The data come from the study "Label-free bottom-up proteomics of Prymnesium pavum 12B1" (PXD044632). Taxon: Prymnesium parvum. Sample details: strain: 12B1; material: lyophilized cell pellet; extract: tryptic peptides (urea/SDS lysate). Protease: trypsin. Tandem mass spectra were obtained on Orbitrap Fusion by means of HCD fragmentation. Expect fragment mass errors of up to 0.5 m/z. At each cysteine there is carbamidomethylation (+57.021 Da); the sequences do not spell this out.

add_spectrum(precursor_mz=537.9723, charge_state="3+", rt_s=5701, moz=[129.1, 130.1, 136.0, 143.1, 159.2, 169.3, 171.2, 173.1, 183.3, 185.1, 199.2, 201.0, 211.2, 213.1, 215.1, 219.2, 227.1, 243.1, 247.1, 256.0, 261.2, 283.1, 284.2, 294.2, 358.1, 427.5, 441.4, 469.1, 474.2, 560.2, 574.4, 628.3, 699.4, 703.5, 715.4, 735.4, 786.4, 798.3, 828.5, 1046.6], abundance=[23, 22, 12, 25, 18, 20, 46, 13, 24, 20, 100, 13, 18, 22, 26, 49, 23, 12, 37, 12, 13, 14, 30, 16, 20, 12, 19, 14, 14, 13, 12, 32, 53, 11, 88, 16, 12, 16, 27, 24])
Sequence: LLEPLFTVAGSSLHK [almost certain, 99%]
Share of listed intensity explained: 32%
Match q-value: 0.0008
Source protein: C3H1-type domain-containing protein (AB1Y20_005488, A0AB34J6P6)
Neutral mass: 1610.895 Da
Order not fixed by the main ion series: E3-L5, F6-T7, G10-L13, H14-K15
Fragment matches:
mz,ion
129.1,y1-H2O
199.2,a2
227.1,b2
284.2,y2
441.4,y9-H2O^2
628.3,y6
699.4,y7
798.3,y8
1046.6,y10